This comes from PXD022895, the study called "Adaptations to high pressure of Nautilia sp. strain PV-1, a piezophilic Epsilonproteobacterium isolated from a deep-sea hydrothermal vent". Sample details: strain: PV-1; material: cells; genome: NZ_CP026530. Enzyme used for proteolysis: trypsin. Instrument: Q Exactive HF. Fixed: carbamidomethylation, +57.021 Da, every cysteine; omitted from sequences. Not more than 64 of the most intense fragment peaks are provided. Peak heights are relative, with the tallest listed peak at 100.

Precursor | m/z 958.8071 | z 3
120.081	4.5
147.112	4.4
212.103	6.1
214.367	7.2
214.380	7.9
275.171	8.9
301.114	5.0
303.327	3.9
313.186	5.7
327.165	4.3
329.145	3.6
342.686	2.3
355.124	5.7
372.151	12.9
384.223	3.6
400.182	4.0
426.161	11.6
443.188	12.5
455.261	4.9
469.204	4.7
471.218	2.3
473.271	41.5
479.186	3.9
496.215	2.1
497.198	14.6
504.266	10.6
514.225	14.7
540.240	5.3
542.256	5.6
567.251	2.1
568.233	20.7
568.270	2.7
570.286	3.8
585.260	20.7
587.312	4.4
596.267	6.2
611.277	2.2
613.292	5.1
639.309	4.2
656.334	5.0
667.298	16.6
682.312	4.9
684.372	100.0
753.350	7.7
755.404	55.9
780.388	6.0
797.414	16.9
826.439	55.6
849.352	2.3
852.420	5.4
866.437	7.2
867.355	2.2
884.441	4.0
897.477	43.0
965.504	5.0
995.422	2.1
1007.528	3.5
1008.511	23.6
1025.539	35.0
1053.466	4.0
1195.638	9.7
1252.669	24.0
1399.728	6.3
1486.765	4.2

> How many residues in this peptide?
31 residues.

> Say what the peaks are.
| m/z | ion |
|---|---|
| 147.112 | y1 |
| 275.171 | y3 |
| 473.271 | y5 |
| 587.312 | y6 |
| 684.372 | y7 |
| 342.686 | y7^2+ |
| 755.404 | y8 |
| 826.439 | y9 |
| 897.477 | y10 |
| 1025.539 | y11 |
| 1195.638 | y13 |
| 1252.669 | y14 |
| 1399.728 | y15 |
| 1486.765 | y16 |
| 372.151 | b4 |
| 443.188 | b5 |
| 514.225 | b6 |
| 585.260 | b7 |
| 797.414 | b9 |
| 884.441 | b10 |
| 455.261 | y5-H2O |
| 570.286 | y6-NH3 |
| 1007.528 | y11-H2O |
| 1008.511 | y11-NH3 |
| 504.266 | y11-H2O^2+ |
| 355.124 | b4-NH3 |
| 426.161 | b5-NH3 |
| 496.215 | b6-H2O |
| 497.198 | b6-NH3 |
| 567.251 | b7-H2O |
| 568.233 | b7-NH3 |
| 667.298 | b8-NH3 |
| 780.388 | b9-NH3 |
| 866.437 | b10-H2O |
| 965.504 | b11-H2O |
| 212.103 | int(PN) |
| 301.114 | int(AND) |
| 313.186 | int(IQA) |
| 327.165 | int(PTGA) |
| 329.145 | int(DAAA) |
| 384.223 | int(IQAA) |
| 120.081 | F immonium |

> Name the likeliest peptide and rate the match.
AANDAAAVISVGTCSSFGGIQAAAPNPTGAK 99%

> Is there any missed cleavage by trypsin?
None were missed.

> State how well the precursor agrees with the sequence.
The calculated m/z is 958.8065, so the error is +0.6 ppm.